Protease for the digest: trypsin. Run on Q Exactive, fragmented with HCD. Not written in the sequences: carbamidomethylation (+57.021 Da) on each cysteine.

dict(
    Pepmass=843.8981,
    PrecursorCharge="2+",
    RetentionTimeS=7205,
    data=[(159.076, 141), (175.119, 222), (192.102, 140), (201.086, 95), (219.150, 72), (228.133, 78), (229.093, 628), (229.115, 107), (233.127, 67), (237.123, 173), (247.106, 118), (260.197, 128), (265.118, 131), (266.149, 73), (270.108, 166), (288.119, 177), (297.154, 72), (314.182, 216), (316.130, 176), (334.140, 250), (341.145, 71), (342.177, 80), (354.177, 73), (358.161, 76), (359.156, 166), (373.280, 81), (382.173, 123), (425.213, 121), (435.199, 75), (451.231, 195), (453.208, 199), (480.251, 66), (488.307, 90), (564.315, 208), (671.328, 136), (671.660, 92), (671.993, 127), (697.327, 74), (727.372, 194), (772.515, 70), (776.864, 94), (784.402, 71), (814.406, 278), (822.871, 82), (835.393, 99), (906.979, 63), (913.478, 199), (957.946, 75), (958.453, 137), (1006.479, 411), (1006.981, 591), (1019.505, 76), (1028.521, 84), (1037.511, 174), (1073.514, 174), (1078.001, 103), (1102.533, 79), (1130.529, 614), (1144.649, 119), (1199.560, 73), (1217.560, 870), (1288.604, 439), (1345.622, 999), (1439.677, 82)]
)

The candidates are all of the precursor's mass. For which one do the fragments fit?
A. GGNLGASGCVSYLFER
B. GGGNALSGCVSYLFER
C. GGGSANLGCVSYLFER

GGNLGASGCVSYLFER, choice A.

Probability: 99%
What each peak is: {"y12": 1345.622, "y10": 1217.560, "b3": 229.093, "y9": 1130.529, "y11": 1288.604, "y6": 814.406, "y1": 175.119, "a4": 314.182, "y4": 564.315, "b6-NH3": 453.208, "y7": 913.478, "y3": 451.231, "y5": 727.372, "y8": 1073.514, "internal AS": 159.076, "b5-NH3": 382.173, "precursor-NH3++": 835.393, "b4": 342.177, "internal NL": 228.133, "y10-H2O": 1199.560}